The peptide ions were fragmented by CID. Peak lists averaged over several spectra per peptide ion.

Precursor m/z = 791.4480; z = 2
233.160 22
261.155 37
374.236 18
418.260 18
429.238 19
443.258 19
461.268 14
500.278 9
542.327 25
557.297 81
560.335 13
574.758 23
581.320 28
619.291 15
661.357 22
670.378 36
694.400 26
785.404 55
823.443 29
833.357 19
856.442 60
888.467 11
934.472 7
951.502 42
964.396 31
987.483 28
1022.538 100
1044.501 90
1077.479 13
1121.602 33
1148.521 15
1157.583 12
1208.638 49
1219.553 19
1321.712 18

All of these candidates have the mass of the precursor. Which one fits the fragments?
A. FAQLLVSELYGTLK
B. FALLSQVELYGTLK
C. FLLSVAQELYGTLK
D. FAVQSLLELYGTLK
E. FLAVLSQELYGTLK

FLLSVAQELYGTLK (C). The b and y ion matches total 5 for A, 5 for B, 15 for C, 5 for D and 9 for E.

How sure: 99%
Fragment matches: 418.260 -> y4 | 581.320 -> y5 | 694.400 -> y6 | 823.443 -> y7 | 951.502 -> y8 | 1022.538 -> y9 | 1121.602 -> y10 | 1208.638 -> y11 | 1321.712 -> y12 | 661.357 -> y12++ | 261.155 -> b2 | 374.236 -> b3 | 461.268 -> b4 | 560.335 -> b5 | 888.467 -> b8 | 934.472 -> y8-NH3 | 443.258 -> b4-H2O | 542.327 -> b5-H2O | 233.160 -> a2